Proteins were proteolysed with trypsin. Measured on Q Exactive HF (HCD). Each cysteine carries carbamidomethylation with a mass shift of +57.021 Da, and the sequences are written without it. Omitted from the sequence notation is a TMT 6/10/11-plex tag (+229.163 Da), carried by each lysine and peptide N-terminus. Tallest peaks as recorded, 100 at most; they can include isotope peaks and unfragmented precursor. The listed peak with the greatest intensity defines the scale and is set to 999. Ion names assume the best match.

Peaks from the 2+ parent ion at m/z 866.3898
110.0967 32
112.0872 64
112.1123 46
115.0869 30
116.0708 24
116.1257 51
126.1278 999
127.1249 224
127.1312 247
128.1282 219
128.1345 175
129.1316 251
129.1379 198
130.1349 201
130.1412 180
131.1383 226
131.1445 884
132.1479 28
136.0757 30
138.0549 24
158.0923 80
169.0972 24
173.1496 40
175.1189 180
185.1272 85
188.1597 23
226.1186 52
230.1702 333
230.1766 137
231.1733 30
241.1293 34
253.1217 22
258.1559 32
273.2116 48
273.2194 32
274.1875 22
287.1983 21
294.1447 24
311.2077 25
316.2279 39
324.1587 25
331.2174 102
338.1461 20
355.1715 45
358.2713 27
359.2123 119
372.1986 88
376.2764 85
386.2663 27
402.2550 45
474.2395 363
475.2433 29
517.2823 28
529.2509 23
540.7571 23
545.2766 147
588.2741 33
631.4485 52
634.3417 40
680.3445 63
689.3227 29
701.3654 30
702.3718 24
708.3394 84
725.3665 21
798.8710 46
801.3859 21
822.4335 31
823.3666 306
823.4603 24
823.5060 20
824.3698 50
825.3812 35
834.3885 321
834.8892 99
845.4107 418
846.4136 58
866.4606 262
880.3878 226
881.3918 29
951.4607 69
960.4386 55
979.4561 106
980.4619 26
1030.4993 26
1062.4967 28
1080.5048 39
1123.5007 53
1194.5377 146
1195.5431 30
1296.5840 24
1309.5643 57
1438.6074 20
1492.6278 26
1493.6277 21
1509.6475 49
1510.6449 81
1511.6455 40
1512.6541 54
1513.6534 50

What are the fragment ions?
[(112.0872, "imm(R-NH3)"), (126.1278, "reporter"), (127.1249, "reporter"), (127.1312, "reporter"), (128.1282, "reporter"), (128.1345, "reporter"), (129.1316, "reporter"), (129.1379, "reporter"), (130.1349, "reporter"), (130.1412, "reporter"), (131.1383, "reporter"), (131.1445, "reporter"), (132.1479, "reporter isotope"), (136.0757, "imm(Y)"), (158.0923, "y1-NH3"), (175.1189, "y1"), (230.1702, "tag ion"), (231.1733, "tag ion isotope"), (258.1559, "y2-CH4SO"), (331.2174, "a1"), (359.2123, "b1"), (372.1986, "y3-CH4SO"), (474.2395, "b2"), (475.2433, "b2 isotope"), (517.2823, "a3"), (545.2766, "b3"), (588.2741, "y5-CH4SO"), (680.3445, "a4"), (689.3227, "y6-CH4SO"), (708.3394, "b4"), (823.3666, "b5"), (824.3698, "b5 isotope"), (834.3885, "precursor-CH4SO++"), (834.8892, "precursor-CH4SO++ isotope"), (845.4107, "y8-CH4SO"), (846.4136, "y8-CH4SO isotope"), (880.3878, "b6"), (881.3918, "b6 isotope"), (951.4607, "a7"), (960.4386, "y9-CH4SO"), (979.4561, "b7"), (980.4619, "b7 isotope"), (1062.4967, "b8-H2O"), (1080.5048, "b8"), (1123.5007, "y10-CH4SO"), (1194.5377, "y11-CH4SO"), (1195.5431, "y11-CH4SO isotope"), (1296.5840, "b10"), (1309.5643, "y12-CH4SO")]

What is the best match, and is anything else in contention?
EDAYDGVTSENM[Oxidation]R, almost certain

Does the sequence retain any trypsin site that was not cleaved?
No site was missed.